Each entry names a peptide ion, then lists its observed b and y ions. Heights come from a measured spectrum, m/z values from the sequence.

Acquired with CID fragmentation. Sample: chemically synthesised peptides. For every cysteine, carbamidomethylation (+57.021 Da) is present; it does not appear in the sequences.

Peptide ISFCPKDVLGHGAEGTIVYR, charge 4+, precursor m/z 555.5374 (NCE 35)
m/z 175.1190 (1) <y1>;
m/z 201.1234 (7) <b2>;
m/z 219.1290 (3) <y3++>;
m/z 275.6710 (4) <y4++>;
m/z 326.1949 (2) <y5++>;
m/z 338.1823 (12) <y2>;
m/z 348.1918 (1) <b3>;
m/z 354.7056 (1) <y6++>;
m/z 367.1887 (1) <b6++>;
m/z 368.1928 (1) <y10+++>;
m/z 387.2000 (1) <y11+++>;
m/z 418.8815 (3) <b11+++>;
m/z 419.2269 (3) <y7++>;
m/z 437.2507 (30) <y3>;
m/z 461.5677 (4) <b13+++>;
m/z 474.2364 (2) <b8++>;
m/z 483.2562 (2) <y9++>;
m/z 496.2598 (2) <y14+++>;
m/z 508.2224 (3) <b4>;
m/z 523.5891 (4) <b15+++>;
m/z 550.3348 (7) <y4>;
m/z 551.7856 (1) <y10++>;
m/z 559.2892 (1) <b10++>;
m/z 571.3090 (4) <y16+++>;
m/z 580.2964 (7) <y11++>;
m/z 594.9663 (3) <b17+++>;
m/z 605.2752 (1) <b5>;
m/z 624.6526 (3) <y17+++>;
m/z 627.8186 (3) <b11++>;
m/z 627.9891 (3) <b18+++>;
m/z 636.8384 (2) <y12++>;
m/z 651.3824 (2) <y5>;
m/z 656.3293 (3) <b12++>;
m/z 673.6754 (100) <y18+++>;
m/z 682.3436 (2) <b19+++>;
m/z 686.3726 (3) <y13++>;
m/z 691.8479 (3) <b13++>;
m/z 708.4039 (4) <y6>;
m/z 733.3702 (1) <b6>;
m/z 743.8860 (1) <y14++>;
m/z 756.3692 (3) <b14++>;
m/z 784.8799 (10) <b15++>;
m/z 835.4037 (34) <b16++>;
m/z 837.4465 (3) <y7>;
m/z 848.3971 (1) <b7>;
m/z 856.4600 (5) <y16++>;
m/z 891.9458 (12) <b17++>;
m/z 908.4836 (1) <y8>;
m/z 941.4800 (1) <b18++>;
m/z 947.4655 (1) <b8>;
m/z 965.5051 (2) <y9>;
m/z 1060.5496 (1) <b9>;
m/z 1117.5710 (1) <b10>;
m/z 1254.6300 (1) <b11>;
m/z 1371.7379 (1) <y13>

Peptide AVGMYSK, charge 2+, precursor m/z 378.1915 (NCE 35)
m/z 147.1128 (4) <y1>;
m/z 171.1128 (26) <b2>;
m/z 228.1343 (1) <b3>;
m/z 234.1448 (1) <y2>;
m/z 293.1387 (1) <y5++>;
m/z 342.6729 (2) <y6++>;
m/z 359.1747 (2) <b4>;
m/z 397.2082 (3) <y3>;
m/z 522.2381 (1) <b5>;
m/z 528.2487 (1) <y4>;
m/z 585.2701 (100) <y5>;
m/z 609.2701 (2) <b6>;
m/z 684.3385 (1) <y6>

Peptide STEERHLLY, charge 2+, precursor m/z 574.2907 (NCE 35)
m/z 182.0812 (1) <y1>;
m/z 189.0870 (1) <b2>;
m/z 295.1652 (8) <y2>;
m/z 302.1403 (1) <b5++>;
m/z 318.1296 (1) <b3>;
m/z 351.2083 (1) <y5++>;
m/z 370.6697 (4) <b6++>;
m/z 408.2493 (1) <y3>;
m/z 415.7296 (1) <y6++>;
m/z 427.2118 (42) <b7++>;
m/z 447.1722 (1) <b4>;
m/z 480.2509 (3) <y7++>;
m/z 483.7538 (100) <b8++>;
m/z 530.7747 (2) <y8++>;
m/z 545.3082 (2) <y4>;
m/z 603.2733 (3) <b5>;
m/z 701.4093 (4) <y5>;
m/z 740.3322 (11) <b6>;
m/z 830.4519 (3) <y6>;
m/z 853.4163 (20) <b7>;
m/z 959.4945 (3) <y7>;
m/z 966.5003 (1) <b8>;
m/z 1060.5422 (1) <y8>

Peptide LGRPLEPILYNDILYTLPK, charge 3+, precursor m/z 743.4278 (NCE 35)
m/z 212.6370 (1) <b4++>;
m/z 229.6523 (1) <y4++>;
m/z 244.1656 (25) <y2>;
m/z 269.1790 (1) <b5++>;
m/z 311.1840 (1) <y5++>;
m/z 327.2139 (3) <b3>;
m/z 333.7003 (1) <b6++>;
m/z 357.2496 (28) <y3>;
m/z 382.2267 (6) <b7++>;
m/z 438.7687 (16) <b8++>;
m/z 458.2973 (28) <y4>;
m/z 481.7815 (7) <y8++>;
m/z 495.3108 (45) <b9++>;
m/z 537.3508 (3) <b5>;
m/z 538.8030 (3) <y9++>;
m/z 576.8424 (52) <b10++>;
m/z 620.3346 (14) <y10++>;
m/z 621.3607 (100) <y5>;
m/z 633.8639 (28) <b11++>;
m/z 666.3933 (25) <b6>;
m/z 676.8766 (28) <y11++>;
m/z 691.3774 (55) <b12++>;
m/z 734.4447 (75) <y6>;
m/z 747.9194 (5) <b13++>;
m/z 763.4461 (4) <b7>;
m/z 781.9451 (20) <y13++>;
m/z 804.4614 (91) <b14++>;
m/z 846.4664 (2) <y14++>;
m/z 847.5287 (28) <y7>;
m/z 876.5302 (42) <b8>;
m/z 885.9931 (48) <b15++>;
m/z 903.0084 (3) <y15++>;
m/z 936.5169 (73) <b16++>;
m/z 951.5348 (2) <y16++>;
m/z 962.5557 (28) <y8>;
m/z 989.6143 (34) <b9>;
m/z 993.0590 (79) <b17++>;
m/z 1029.5853 (1) <y17++>;
m/z 1041.5853 (5) <b18++>;
m/z 1076.5986 (37) <y9>;
m/z 1152.6776 (4) <b10>;
m/z 1239.6620 (25) <y10>;
m/z 1266.7205 (1) <b11>;
m/z 1352.7460 (6) <y11>;
m/z 1381.7474 (1) <b12>;
m/z 1465.8301 (1) <y12>;
m/z 1494.8315 (1) <b13>;
m/z 1562.8828 (1) <y13>;
m/z 1607.9155 (1) <b14>;
m/z 1805.0095 (1) <y15>

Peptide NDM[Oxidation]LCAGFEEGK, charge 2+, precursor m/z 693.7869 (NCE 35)
m/z 204.1343 (7) <y2>;
m/z 230.0771 (3) <b2>;
m/z 333.1768 (14) <y3>;
m/z 369.1768 (3) <y7++>;
m/z 377.1125 (32) <b3>;
m/z 449.1922 (2) <y8++>;
m/z 462.2195 (40) <y4>;
m/z 490.1966 (26) <b4>;
m/z 505.7342 (6) <y9++>;
m/z 579.2519 (49) <y10++>;
m/z 609.2878 (29) <y5>;
m/z 636.7654 (29) <y11++>;
m/z 650.2272 (33) <b5>;
m/z 666.3093 (100) <y6>;
m/z 721.2643 (16) <b6>;
m/z 737.3464 (65) <y7>;
m/z 778.2858 (7) <b7>;
m/z 897.3771 (93) <y8>;
m/z 925.3542 (18) <b8>;
m/z 1010.4612 (41) <y9>;
m/z 1054.3969 (11) <b9>;
m/z 1157.4966 (11) <y10>;
m/z 1183.4395 (17) <b10>;
m/z 1240.4609 (1) <b11>;
m/z 1272.5236 (1) <y11>

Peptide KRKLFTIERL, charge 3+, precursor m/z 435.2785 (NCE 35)
m/z 132.1019 (2) <y1>;
m/z 143.1053 (1) <b2++>;
m/z 207.1528 (6) <b3++>;
m/z 209.1264 (1) <y3++>;
m/z 263.6948 (7) <b4++>;
m/z 265.6685 (7) <y4++>;
m/z 285.2033 (4) <b2>;
m/z 288.2030 (15) <y2>;
m/z 316.1923 (9) <y5++>;
m/z 337.2290 (100) <b5++>;
m/z 387.7529 (73) <b6++>;
m/z 389.7265 (7) <y6++>;
m/z 413.2983 (27) <b3>;
m/z 417.2456 (89) <y3>;
m/z 444.2949 (17) <b7++>;
m/z 446.2686 (1) <y7++>;
m/z 508.8162 (12) <b8++>;
m/z 510.3160 (5) <y8++>;
m/z 526.3824 (13) <b4>;
m/z 530.3297 (98) <y4>;
m/z 586.8668 (12) <b9++>;
m/z 588.3666 (11) <y9++>;
m/z 631.3774 (85) <y5>;
m/z 673.4508 (14) <b5>;
m/z 774.4985 (2) <b6>;
m/z 778.4457 (11) <y6>;
m/z 887.5825 (1) <b7>;
m/z 891.5298 (1) <y7>;
m/z 1016.6251 (1) <b8>

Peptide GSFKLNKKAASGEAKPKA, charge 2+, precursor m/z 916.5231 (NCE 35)
m/z 315.2027 (26) <y3>;
m/z 420.2242 (3) <b4>;
m/z 443.2976 (5) <y4>;
m/z 465.2562 (1) <y10++>;
m/z 514.3348 (16) <y5>;
m/z 529.3036 (1) <y11++>;
m/z 533.3082 (19) <b5>;
m/z 566.8273 (1) <b11++>;
m/z 595.3380 (1) <b12++>;
m/z 643.3774 (5) <y6>;
m/z 647.3511 (6) <b6>;
m/z 650.3726 (1) <y13++>;
m/z 659.8593 (4) <b13++>;
m/z 695.3779 (26) <b14++>;
m/z 700.3988 (9) <y7>;
m/z 706.9146 (8) <y14++>;
m/z 759.4254 (100) <b15++>;
m/z 770.9621 (8) <y15++>;
m/z 775.4461 (11) <b7>;
m/z 787.4308 (13) <y8>;
m/z 807.9517 (7) <b16++>;
m/z 844.4963 (11) <y16++>;
m/z 858.4680 (15) <y9>;
m/z 871.9992 (94) <b17++>;
m/z 888.0123 (4) <y17++>;
m/z 903.5411 (9) <b8>;
m/z 929.5051 (12) <y10>;
m/z 974.5782 (5) <b9>;
m/z 1045.6152 (19) <b10>;
m/z 1057.6000 (25) <y11>;
m/z 1132.6473 (6) <b11>;
m/z 1185.6949 (11) <y12>;
m/z 1189.6688 (2) <b12>;
m/z 1299.7379 (11) <y13>;
m/z 1318.7114 (19) <b13>;
m/z 1389.7485 (10) <b14>;
m/z 1412.8220 (13) <y14>;
m/z 1517.8435 (59) <b15>

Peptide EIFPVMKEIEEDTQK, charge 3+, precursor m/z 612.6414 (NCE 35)
m/z 243.1339 (4) <b2>;
m/z 246.1266 (1) <y4++>;
m/z 275.1714 (1) <y2>;
m/z 310.6479 (1) <y5++>;
m/z 375.1692 (4) <y6++>;
m/z 376.2191 (3) <y3>;
m/z 390.2024 (2) <b3>;
m/z 423.2331 (1) <b7++>;
m/z 431.7113 (4) <y7++>;
m/z 487.2551 (2) <b4>;
m/z 487.7544 (2) <b8++>;
m/z 491.2460 (5) <y4>;
m/z 496.2326 (1) <y8++>;
m/z 544.2964 (2) <b9++>;
m/z 560.2800 (20) <y9++>;
m/z 586.3235 (3) <b5>;
m/z 620.2886 (12) <y5>;
m/z 625.8003 (24) <y10++>;
m/z 673.3391 (2) <b11++>;
m/z 675.3345 (10) <y11++>;
m/z 717.3640 (1) <b6>;
m/z 723.8609 (100) <y12++>;
m/z 730.8525 (1) <b12++>;
m/z 749.3312 (26) <y6>;
m/z 781.3763 (1) <b13++>;
m/z 797.3951 (36) <y13++>;
m/z 845.4056 (1) <b14++>;
m/z 845.4590 (1) <b7>;
m/z 853.9371 (1) <y14++>;
m/z 862.4153 (3) <y7>;
m/z 974.5016 (1) <b8>;
m/z 991.4578 (1) <y8>;
m/z 1087.5856 (1) <b9>;
m/z 1216.6282 (1) <b10>;
m/z 1561.7455 (1) <b13>

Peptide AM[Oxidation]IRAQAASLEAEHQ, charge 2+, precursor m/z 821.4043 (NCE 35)
m/z 284.1353 (21) <y2>;
m/z 332.1638 (1) <b3>;
m/z 379.7025 (1) <b7++>;
m/z 407.1905 (1) <y7++>;
m/z 413.1779 (5) <y3>;
m/z 415.2211 (1) <b8++>;
m/z 458.7371 (1) <b9++>;
m/z 478.2276 (1) <y9++>;
m/z 484.2150 (16) <y4>;
m/z 488.2650 (3) <b4>;
m/z 515.2791 (1) <b10++>;
m/z 542.2569 (1) <y10++>;
m/z 559.3021 (3) <b5>;
m/z 579.8004 (3) <b11++>;
m/z 613.2576 (11) <y5>;
m/z 615.3190 (5) <b12++>;
m/z 655.8260 (2) <y12++>;
m/z 679.8403 (4) <b13++>;
m/z 687.3607 (7) <b6>;
m/z 712.3680 (6) <y13++>;
m/z 726.3417 (18) <y6>;
m/z 748.3698 (100) <b14++>;
m/z 758.3978 (20) <b7>;
m/z 785.8857 (1) <y14++>;
m/z 813.3737 (25) <y7>;
m/z 829.4349 (9) <b8>;
m/z 884.4108 (8) <y8>;
m/z 916.4669 (9) <b9>;
m/z 955.4479 (6) <y9>;
m/z 1029.5510 (20) <b10>;
m/z 1083.5065 (2) <y10>;
m/z 1154.5437 (6) <y11>;
m/z 1158.5936 (39) <b11>;
m/z 1229.6307 (23) <b12>;
m/z 1310.6448 (1) <y12>;
m/z 1358.6732 (86) <b13>;
m/z 1423.7288 (1) <y13>;
m/z 1495.7322 (3) <b14>

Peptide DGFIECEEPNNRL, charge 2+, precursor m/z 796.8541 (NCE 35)
m/z 288.2030 (2) <y2>;
m/z 320.1241 (11) <b3>;
m/z 402.2459 (2) <y3>;
m/z 433.2082 (6) <b4>;
m/z 436.2170 (1) <y7++>;
m/z 516.2324 (5) <y8++>;
m/z 516.2889 (5) <y4>;
m/z 562.2507 (9) <b5>;
m/z 580.7537 (1) <y9++>;
m/z 613.3416 (100) <y5>;
m/z 637.2957 (13) <y10++>;
m/z 710.8299 (6) <y11++>;
m/z 722.2814 (22) <b6>;
m/z 731.3068 (37) <b12++>;
m/z 739.3406 (8) <y12++>;
m/z 742.3842 (27) <y6>;
m/z 851.3240 (11) <b7>;
m/z 871.4268 (12) <y7>;
m/z 980.3666 (55) <b8>;
m/z 1031.4575 (29) <y8>;
m/z 1077.4193 (2) <b9>;
m/z 1160.5001 (30) <y9>;
m/z 1191.4623 (2) <b10>;
m/z 1273.5841 (6) <y10>;
m/z 1305.5052 (3) <b11>;
m/z 1461.6063 (1) <b12>

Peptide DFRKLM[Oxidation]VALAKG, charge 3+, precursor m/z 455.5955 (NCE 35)
m/z 138.0893 (1) <y3++>;
m/z 204.1343 (12) <y2>;
m/z 210.1055 (1) <b3++>;
m/z 230.1499 (1) <y5++>;
m/z 263.1026 (4) <b2>;
m/z 274.1530 (1) <b4++>;
m/z 275.1714 (8) <y3>;
m/z 279.6841 (2) <y6++>;
m/z 330.6950 (8) <b5++>;
m/z 353.2018 (24) <y7++>;
m/z 388.2554 (18) <y4>;
m/z 404.2127 (16) <b6++>;
m/z 409.7439 (15) <y8++>;
m/z 419.2037 (11) <b3>;
m/z 453.7469 (1) <b7++>;
m/z 459.2926 (9) <y5>;
m/z 473.7914 (4) <y9++>;
m/z 489.2655 (32) <b8++>;
m/z 545.8075 (29) <b9++>;
m/z 547.2987 (12) <b4>;
m/z 551.8419 (6) <y10++>;
m/z 558.3610 (37) <y6>;
m/z 581.3260 (100) <b10++>;
m/z 625.3761 (1) <y11++>;
m/z 645.3735 (6) <b11++>;
m/z 660.3828 (6) <b5>;
m/z 705.3964 (4) <y7>;
m/z 807.4182 (6) <b6>;
m/z 818.4804 (1) <y8>;
m/z 906.4866 (3) <b7>;
m/z 946.5754 (1) <y9>;
m/z 977.5237 (6) <b8>;
m/z 1102.6765 (1) <y10>;
m/z 1161.6449 (1) <b10>

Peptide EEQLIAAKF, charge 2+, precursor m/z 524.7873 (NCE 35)
m/z 166.0863 (9) <y1>;
m/z 259.0925 (1) <b2>;
m/z 275.1734 (1) <y5++>;
m/z 294.1812 (16) <y2>;
m/z 331.7154 (1) <y6++>;
m/z 365.2183 (19) <y3>;
m/z 387.1510 (3) <b3>;
m/z 395.7447 (3) <y7++>;
m/z 436.2554 (100) <y4>;
m/z 442.2478 (11) <b8++>;
m/z 460.2660 (1) <y8++>;
m/z 500.2351 (3) <b4>;
m/z 549.3395 (24) <y5>;
m/z 613.3192 (11) <b5>;
m/z 662.4236 (7) <y6>;
m/z 684.3563 (5) <b6>;
m/z 755.3934 (12) <b7>;
m/z 790.4822 (5) <y7>;
m/z 883.4883 (12) <b8>;
m/z 919.5247 (1) <y8>